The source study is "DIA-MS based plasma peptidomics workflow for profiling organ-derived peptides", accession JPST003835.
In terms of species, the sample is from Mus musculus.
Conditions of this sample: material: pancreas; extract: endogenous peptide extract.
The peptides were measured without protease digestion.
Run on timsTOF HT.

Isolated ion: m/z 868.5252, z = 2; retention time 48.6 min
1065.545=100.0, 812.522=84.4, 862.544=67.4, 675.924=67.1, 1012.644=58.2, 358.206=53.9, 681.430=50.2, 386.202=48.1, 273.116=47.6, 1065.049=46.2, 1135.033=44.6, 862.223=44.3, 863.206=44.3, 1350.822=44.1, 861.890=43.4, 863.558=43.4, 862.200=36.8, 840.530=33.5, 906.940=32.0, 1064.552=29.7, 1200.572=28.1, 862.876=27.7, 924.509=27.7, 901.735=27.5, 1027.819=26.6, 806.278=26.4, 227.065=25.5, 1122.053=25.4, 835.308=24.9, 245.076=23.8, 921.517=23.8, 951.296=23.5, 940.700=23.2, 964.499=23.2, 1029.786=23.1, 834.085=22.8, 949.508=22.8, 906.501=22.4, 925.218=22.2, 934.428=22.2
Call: ASNLPAGISLPASAKLLL
Estimated probability: 60%
Competing matches: another sequence or form, probability 40%
Measured neutral mass: 1735.036 Da
What each peak is:
1065.545=100.0 = ?, 812.522=84.4 = y8, 862.544=67.4 = ?, 675.924=67.1 = y14^2, 1012.644=58.2 = y10, 358.206=53.9 = a4, 681.430=50.2 = ?, 386.202=48.1 = b4, 273.116=47.6 = b3, 1065.049=46.2 = ?, 1135.033=44.6 = ?, 862.223=44.3 = ?, 863.206=44.3 = ?, 1350.822=44.1 = y14, 861.890=43.4 = ?, 863.558=43.4 = ?, 862.200=36.8 = ?, 840.530=33.5 = ?, 906.940=32.0 = ?, 1064.552=29.7 = ?, 1200.572=28.1 = ?, 862.876=27.7 = ?, 924.509=27.7 = b10, 901.735=27.5 = ?, 1027.819=26.6 = ?, 806.278=26.4 = ?, 227.065=25.5 = ?, 1122.053=25.4 = ?, 835.308=24.9 = ?, 245.076=23.8 = ?, 921.517=23.8 = ?, 951.296=23.5 = ?, 940.700=23.2 = ?, 964.499=23.2 = ?, 1029.786=23.1 = ?, 834.085=22.8 = ?, 949.508=22.8 = ?, 906.501=22.4 = b10-H2O, 925.218=22.2 = ?, 934.428=22.2 = ?